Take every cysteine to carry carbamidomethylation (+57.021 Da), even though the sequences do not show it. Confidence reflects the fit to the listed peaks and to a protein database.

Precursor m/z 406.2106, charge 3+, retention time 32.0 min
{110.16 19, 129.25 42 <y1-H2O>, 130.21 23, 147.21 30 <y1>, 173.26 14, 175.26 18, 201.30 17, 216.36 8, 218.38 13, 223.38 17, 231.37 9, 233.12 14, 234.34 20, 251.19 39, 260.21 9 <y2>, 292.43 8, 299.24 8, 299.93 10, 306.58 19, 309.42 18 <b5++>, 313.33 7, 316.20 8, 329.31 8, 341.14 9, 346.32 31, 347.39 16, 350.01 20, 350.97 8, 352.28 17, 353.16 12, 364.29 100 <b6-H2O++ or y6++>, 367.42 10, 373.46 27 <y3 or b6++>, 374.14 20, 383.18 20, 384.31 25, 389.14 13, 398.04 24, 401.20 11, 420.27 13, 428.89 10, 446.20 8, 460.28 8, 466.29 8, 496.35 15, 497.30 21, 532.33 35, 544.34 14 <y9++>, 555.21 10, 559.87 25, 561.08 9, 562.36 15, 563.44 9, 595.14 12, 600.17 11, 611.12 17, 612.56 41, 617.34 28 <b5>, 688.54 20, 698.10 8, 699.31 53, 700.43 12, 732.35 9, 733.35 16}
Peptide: EDDEQQVIIK [tentative, 55%] or other [tentative, 45%]
Precursor neutral mass: 1215.610 Da

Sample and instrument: The sample was sourced from Mus musculus. Conditions of this sample: material: retina; genotype: RhoP23H/WT heterozygous; health: retinitis pigmentosa model (autosomal dominant). Peptides were generated by digestion with trypsin. Instrument = Orbitrap Fusion Lumos; fragmentation = HCD. Expect fragment mass errors of up to 0.5 m/z.